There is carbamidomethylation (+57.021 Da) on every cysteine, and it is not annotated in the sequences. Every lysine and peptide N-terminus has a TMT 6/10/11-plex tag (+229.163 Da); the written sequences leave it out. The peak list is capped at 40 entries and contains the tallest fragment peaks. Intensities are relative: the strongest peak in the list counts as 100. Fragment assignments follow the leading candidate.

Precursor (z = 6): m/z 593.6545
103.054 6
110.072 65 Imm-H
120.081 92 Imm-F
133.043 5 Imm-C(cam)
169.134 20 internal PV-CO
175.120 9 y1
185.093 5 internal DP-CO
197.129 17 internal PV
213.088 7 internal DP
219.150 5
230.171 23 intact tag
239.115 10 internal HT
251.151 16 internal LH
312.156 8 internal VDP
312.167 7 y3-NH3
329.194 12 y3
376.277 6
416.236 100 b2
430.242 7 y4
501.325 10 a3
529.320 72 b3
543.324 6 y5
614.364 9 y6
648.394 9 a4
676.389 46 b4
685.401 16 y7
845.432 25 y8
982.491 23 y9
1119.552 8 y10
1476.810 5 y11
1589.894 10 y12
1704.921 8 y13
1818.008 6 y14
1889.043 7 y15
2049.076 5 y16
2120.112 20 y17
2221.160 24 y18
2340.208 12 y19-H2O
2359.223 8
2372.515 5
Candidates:
1. ADIFVDPVLHTACALDIKHHCAAITPGR (confidence 0.99)
Modifications: only the fixed ones
Calculated monoisotopic mass: 3555.8848 Da
Precursor error: -0.4 ppm
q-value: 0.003
Protein match: Golgi apparatus protein 1 (GLG1, Q92896)
Observed mass: 3555.883 Da
Order not fixed by the main ion series: A1-D2, V5-H10, P26-G27

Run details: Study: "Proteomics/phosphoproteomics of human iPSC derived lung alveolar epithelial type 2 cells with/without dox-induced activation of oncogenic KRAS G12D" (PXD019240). The specimen is from Homo sapiens. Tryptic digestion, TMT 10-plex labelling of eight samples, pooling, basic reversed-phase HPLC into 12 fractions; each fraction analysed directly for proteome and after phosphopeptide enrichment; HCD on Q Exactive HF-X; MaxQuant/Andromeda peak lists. Sample conditions: strain: iPSC line with NKX2-1 GFP and SFTPC tdTomato reporters; material: iPSC-derived alveolar epithelial type 2 cells; genotype: doxycycline-inducible KRAS G12D in AAVS1; extract: whole proteome; tmt mix: doxycycline vs vehicle. For digestion, trypsin was used. Mass spectrometer used: Q Exactive HF-X. Fragment peaks have been charge-reduced to 1+ wherever their charge could be determined.